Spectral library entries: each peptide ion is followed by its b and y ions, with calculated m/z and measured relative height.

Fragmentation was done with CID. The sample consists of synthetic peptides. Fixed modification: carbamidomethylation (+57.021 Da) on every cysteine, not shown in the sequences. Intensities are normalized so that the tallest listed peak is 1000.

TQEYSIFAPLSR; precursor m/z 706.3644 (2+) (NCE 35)
230.11 110 "b2"
262.15 20 "y2"
359.16 140 "b3"
375.24 10 "y3"
472.29 990 "y4"
522.22 130 "b4"
543.32 660 "y5"
591.81 50 "y10(2+)"
609.25 70 "b5"
690.39 1000 "y6"
722.34 120 "b6"
803.48 250 "y7"
869.40 140 "b7"
890.51 400 "y8"
940.44 260 "b8"
1053.57 250 "y9"
1150.58 10 "b10"
1182.62 360 "y10"
1237.61 10 "b11"

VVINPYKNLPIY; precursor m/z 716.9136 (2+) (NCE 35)
312.23 30 "b3"
392.22 400 "y3"
426.27 90 "b4"
504.28 60 "y8(2+)"
505.30 30 "y4"
521.31 150 "b9(2+)"
523.32 20 "b5"
561.30 160 "y9(2+)"
569.83 720 "b10(2+)"
617.85 160 "y10(2+)"
619.34 20 "y5"
626.38 340 "b11(2+)"
686.39 30 "b6"
747.44 20 "y6"
814.48 30 "b7"
910.50 20 "y7"
928.53 50 "b8"
1007.56 310 "y8"
1041.61 1000 "b9"
1121.60 110 "y9"
1138.66 20 "b10"
1234.68 40 "y10"
1251.75 30 "b11"

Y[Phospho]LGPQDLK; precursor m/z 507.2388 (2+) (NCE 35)
260.20 40 "y2"
329.18 520 "y6(2+)"
357.12 250 "b2"
375.22 30 "y3"
414.14 30 "b3"
600.34 70 "y5"
639.25 30 "b5"
657.36 1000 "y6"
754.28 50 "b6"
867.36 50 "b7"

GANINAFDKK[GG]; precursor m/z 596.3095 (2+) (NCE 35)
243.11 190 "b3"
261.16 140 "y1"
356.19 260 "b4"
389.25 310 "y2"
466.24 30 "b9(2+)"
470.24 120 "b5"
475.26 50 "y7(2+)"
504.28 270 "y3"
532.28 290 "y8(2+)"
541.27 250 "b6"
567.80 350 "y9(2+)"
651.35 610 "y4"
688.34 70 "b7"
722.38 390 "y5"
803.37 210 "b8"
836.43 1000 "y6"
931.46 90 "b9"
949.51 480 "y7"
1063.55 120 "y8"

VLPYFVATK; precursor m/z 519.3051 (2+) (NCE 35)
213.16 120 "b2"
413.23 1000 "y7(2+)"
719.41 20 "b6"
825.45 420 "y7"

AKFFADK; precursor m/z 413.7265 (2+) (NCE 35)
147.11 40 "y1"
200.14 200 "b2"
247.64 10 "b4(2+)"
262.14 30 "y2"
333.18 50 "y3"
347.21 90 "b3"
378.21 150 "y6(2+)"
480.25 160 "y4"
494.28 30 "b4"
565.31 20 "b5"
627.31 1000 "y5"
680.34 130 "b6"

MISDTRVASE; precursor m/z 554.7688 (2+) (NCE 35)
235.09 150 "y2"
245.13 180 "b2"
306.13 40 "y3"
332.16 30 "b3"
405.20 40 "y4"
432.71 30 "y8(2+)"
437.73 30 "b8(2+)"
447.19 40 "b4"
481.24 90 "b9(2+)"
489.25 40 "y9(2+)"
561.30 20 "y5"
662.35 90 "y6"
704.34 80 "b6"
777.37 70 "y7"
803.41 100 "b7"
864.41 1000 "y8"
874.45 310 "b8"
961.48 80 "b9"
977.49 40 "y9"

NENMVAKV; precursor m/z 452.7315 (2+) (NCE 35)
244.09 182 "b2"
246.18 121 "y2"
317.22 121 "y3"
358.14 61 "b3"
394.19 1000 "b7(2+)"
395.71 333 "y7(2+)"
416.29 182 "y4"
489.18 91 "b4"
547.33 121 "y5"
588.24 91 "b5"
659.28 212 "b6"
661.37 455 "y6"
787.38 364 "b7"
790.41 91 "y7"

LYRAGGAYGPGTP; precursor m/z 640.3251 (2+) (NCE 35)
371.19 20 "y4"
428.21 40 "y5"
433.26 30 "b3"
504.29 10 "b4"
561.31 30 "b5"
582.79 1000 "b12(2+)"
591.28 40 "y6"
618.34 40 "b6"
689.37 40 "b7"
847.39 30 "y10"
852.44 90 "b8"
909.46 80 "b9"
1063.53 20 "b11"
1164.58 140 "b12"

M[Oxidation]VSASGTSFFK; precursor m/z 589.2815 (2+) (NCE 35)
247.11 220 "b2"
294.18 30 "y2"
334.14 90 "b3"
387.20 70 "y7(2+)"
405.18 40 "b4"
441.25 50 "y3"
492.21 50 "b5"
528.28 80 "y4"
549.23 40 "b6"
629.33 30 "y5"
650.28 20 "b7"
686.35 170 "y6"
737.31 20 "b8"
773.38 300 "y7"
844.42 280 "y8"
884.38 10 "b9"
931.45 1000 "y9"
1030.52 40 "y10"
1031.45 40 "b10"